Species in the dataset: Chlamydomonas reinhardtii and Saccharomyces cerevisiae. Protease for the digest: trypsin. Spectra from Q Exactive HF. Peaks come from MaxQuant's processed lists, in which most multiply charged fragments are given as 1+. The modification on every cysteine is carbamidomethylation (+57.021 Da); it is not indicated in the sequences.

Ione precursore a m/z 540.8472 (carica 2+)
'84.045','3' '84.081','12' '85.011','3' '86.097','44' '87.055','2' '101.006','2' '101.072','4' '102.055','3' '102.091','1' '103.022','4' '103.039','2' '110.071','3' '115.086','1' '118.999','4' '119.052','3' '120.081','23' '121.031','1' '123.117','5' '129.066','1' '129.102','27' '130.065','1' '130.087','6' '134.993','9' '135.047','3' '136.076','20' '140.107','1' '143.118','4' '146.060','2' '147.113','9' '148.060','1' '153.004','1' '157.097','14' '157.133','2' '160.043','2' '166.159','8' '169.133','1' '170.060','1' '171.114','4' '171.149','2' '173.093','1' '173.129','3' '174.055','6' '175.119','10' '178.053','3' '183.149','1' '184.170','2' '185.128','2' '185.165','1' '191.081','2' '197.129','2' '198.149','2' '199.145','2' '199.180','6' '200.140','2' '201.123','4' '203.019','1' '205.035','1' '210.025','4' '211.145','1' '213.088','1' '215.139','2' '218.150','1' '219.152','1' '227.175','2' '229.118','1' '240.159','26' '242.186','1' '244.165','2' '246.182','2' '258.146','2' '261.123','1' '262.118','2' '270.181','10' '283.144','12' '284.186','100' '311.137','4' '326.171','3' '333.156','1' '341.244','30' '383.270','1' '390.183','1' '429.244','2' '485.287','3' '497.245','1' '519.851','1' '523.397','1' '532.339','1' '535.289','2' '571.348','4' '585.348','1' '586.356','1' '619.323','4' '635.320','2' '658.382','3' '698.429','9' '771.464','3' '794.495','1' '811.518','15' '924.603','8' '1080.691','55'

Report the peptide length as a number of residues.
Number of residues: 9.

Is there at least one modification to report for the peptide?
Yes. The peptide carries the following: carbamylation on the N-terminus.

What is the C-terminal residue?
Lysine (K)

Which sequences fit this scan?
{"[Carbamyl]-IILLRPNAK": 0.90}

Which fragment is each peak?
84.08 = Imm-K-17 | 86.10 = Imm-L/I | 87.06 = Imm-N | 129.10 = a1 | 130.09 = y1-17 | 147.11 = y1 | 157.10 = b1 | 200.14 = y2-18 | 201.12 = y2-17 | 218.15 = y2 | 242.19 = a2 | 270.18 = b2 | 383.27 = b3 | 429.24 = y4 | 532.34 = p-17(2+) | 585.35 = y5 | 698.43 = y6 | 794.50 = y7-17 | 811.52 = y7 | 924.60 = y8 | 1080.69 = p

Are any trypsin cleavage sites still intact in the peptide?
There are none.

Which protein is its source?
Large ribosomal subunit protein uL23m (MRP20, P32387, Saccharomyces cerevisiae), residues 91 to 99.

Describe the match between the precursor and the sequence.
A theoretical m/z of 540.8480 puts the error at -1.5 ppm.